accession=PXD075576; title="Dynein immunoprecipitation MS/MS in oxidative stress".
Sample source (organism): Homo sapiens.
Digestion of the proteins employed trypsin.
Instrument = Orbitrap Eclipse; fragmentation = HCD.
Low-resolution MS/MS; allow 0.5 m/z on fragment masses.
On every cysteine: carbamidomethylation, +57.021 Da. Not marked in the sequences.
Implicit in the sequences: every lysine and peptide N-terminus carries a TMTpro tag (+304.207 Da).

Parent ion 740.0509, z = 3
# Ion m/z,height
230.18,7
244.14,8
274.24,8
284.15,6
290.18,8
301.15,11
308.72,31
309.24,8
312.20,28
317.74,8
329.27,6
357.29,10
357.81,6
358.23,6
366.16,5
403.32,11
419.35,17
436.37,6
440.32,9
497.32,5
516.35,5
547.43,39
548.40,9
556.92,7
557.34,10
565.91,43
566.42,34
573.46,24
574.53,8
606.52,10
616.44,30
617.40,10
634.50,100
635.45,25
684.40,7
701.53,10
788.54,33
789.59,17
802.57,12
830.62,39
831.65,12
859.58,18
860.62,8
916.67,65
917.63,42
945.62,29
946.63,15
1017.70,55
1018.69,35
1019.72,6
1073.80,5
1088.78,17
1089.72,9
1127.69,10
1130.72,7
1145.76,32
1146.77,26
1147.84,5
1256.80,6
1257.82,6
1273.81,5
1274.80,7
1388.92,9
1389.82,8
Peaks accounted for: b2++ 274.24, y2 290.18, y3 403.32, b1 419.35, y4 516.35, b2 547.43, b2 M+1 548.40, b8++ 565.91, y5 573.46, y5 M+1 574.53, a3 606.52, b3-H2O 616.44, b3-H2O M+1 617.40, b3 634.50, b3 M+1 635.45, y6-NH3 684.40, y6 701.53, y7 788.54, y7 M+1 789.59, a5 802.57, b5 830.62, b5 M+1 831.65, y8 859.58, y8 M+1 860.62, y9 916.67, y9 M+1 917.63, b6 945.62, b6 M+1 946.63, y10 1017.70, y10 M+1 1018.69, b7 1073.80, y11 1088.78, y11 M+1 1089.72, y12-H2O 1127.69, b8 1130.72, y12 1145.76, y12 M+1 1146.77, y13-NH3 1256.80, y13-NH3 M+1 1257.82, y13 1273.81, y14 1388.92, y14 M+1 1389.82
Top candidate: NQSPVDQGATGASQGLLDR (prob. 99%)
Explained intensity: 79%
Cleavages seen: 16 of 18
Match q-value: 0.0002
Protein match: Syndecan-1 (SDC1, P18827)
Observed mass: 2217.131 Da
Order not shown by the fragments: P4-V5, D18-R19